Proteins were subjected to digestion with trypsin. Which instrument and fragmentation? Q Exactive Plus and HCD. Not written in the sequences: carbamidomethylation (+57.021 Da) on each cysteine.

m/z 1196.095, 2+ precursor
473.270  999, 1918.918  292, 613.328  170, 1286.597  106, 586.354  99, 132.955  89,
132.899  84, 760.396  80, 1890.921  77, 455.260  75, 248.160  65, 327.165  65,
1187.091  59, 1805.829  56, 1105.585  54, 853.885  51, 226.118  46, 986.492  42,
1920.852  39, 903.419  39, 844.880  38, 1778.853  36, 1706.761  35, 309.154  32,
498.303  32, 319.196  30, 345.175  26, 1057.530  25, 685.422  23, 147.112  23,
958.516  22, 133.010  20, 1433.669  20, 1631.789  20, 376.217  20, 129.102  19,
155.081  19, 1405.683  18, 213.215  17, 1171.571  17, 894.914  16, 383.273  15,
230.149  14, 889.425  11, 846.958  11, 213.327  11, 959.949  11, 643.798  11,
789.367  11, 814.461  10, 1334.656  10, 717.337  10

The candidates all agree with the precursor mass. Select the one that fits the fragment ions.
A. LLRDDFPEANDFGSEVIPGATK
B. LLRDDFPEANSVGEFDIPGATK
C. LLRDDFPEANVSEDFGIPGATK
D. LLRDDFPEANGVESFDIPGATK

A, which is LLRDDFPEANDFGSEVIPGATK. Tally of matched b and y ions: 31 for A, 21 for B, 21 for C and 21 for D.

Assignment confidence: firm
Fragment ions:
mz,ion
473.270,y5
1918.918,b17
613.328,b5
1286.597,b11
586.354,y6
760.396,b6
1890.921,a17
455.260,y5-H2O
248.160,y2
327.165,internal PGAT
1187.091,p-H2O^2+
1805.829,b16
1105.585,y11
853.885,b15^2+
226.118,internal PGA
986.492,b8
903.419,b16^2+
844.880,b15-H2O^2+
1778.853,y17
1706.761,b15
498.303,b4
319.196,y3
1057.530,b9
685.422,y7
147.112,y1
958.516,y10
1433.669,b12
1631.789,y16
376.217,y4
129.102,y1-H2O
155.081,internal PG
1405.683,y14
1171.571,b10
383.273,b3
230.149,y2-H2O
643.798,b11^2+
789.367,b14^2+
814.461,y8
1334.656,y13
717.337,b12^2+